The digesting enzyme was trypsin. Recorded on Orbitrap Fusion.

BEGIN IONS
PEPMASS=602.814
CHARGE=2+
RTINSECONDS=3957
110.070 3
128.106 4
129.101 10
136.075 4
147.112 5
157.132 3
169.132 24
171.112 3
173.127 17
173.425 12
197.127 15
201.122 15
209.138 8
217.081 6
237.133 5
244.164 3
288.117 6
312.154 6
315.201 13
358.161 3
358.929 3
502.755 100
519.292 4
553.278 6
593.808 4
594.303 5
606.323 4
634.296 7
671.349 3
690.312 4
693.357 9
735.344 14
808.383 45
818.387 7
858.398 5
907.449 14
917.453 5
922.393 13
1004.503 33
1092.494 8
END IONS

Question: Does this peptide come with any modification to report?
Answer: None.

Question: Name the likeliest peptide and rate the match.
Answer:
1. VTPVDSSGFPAK (very high)

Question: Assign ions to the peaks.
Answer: y1-H2O 129.101, y1 147.112, internal PV-CO 169.132, a2 173.127, internal PV 197.127, b2 201.122, internal PVD 312.154, y3 315.201, y10++ 502.755, y5 519.292, y11++ 553.278, prec-H2O++ 593.808, prec-NH3++ 594.303, y6 606.323, y7 693.357, y8 808.383, y9 907.449, y10 1004.503

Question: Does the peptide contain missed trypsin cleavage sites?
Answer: Zero missed sites.